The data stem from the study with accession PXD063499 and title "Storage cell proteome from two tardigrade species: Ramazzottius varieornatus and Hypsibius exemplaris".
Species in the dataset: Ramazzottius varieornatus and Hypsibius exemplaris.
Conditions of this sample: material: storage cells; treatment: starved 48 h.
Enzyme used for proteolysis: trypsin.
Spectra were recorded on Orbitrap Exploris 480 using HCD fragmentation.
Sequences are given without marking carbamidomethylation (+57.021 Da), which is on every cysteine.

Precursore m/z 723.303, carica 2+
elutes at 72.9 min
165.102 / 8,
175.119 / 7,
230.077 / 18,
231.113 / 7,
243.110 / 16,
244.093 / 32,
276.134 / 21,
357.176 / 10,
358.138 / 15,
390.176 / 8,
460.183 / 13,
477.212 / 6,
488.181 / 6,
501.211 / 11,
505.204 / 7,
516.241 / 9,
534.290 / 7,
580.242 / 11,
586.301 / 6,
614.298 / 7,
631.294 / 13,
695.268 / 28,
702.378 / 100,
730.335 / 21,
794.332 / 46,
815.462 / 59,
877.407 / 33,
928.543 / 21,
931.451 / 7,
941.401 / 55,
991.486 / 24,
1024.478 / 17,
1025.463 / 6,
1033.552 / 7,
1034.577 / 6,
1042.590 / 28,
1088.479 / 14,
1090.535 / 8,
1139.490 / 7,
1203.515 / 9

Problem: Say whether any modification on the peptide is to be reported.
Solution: Yes. Modification entry: oxidation on M10.

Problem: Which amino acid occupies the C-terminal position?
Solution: Arginine [R].

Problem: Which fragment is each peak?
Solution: {"y7": 941.401, "y6": 794.332, "y7-64": 877.407, "y5": 695.268, "y6-64": 730.335, "y8-64": 1024.478, "b3": 243.110, "b4": 358.138, "y8": 1088.479, "y4": 580.242, "y9": 1203.515, "y4-64": 516.241, "b5": 505.204, "y1": 175.119, "a5": 477.212, "b5-17": 488.181}

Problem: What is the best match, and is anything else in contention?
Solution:
1. GANDFFVDEM(ox)ER (0.99)
Further peaks fit a co-eluting peptide: GAFQNIIPASTGAAK [z=2] - b3 276.134, y6 534.290, y8 702.378, y9 815.462, y11 1042.590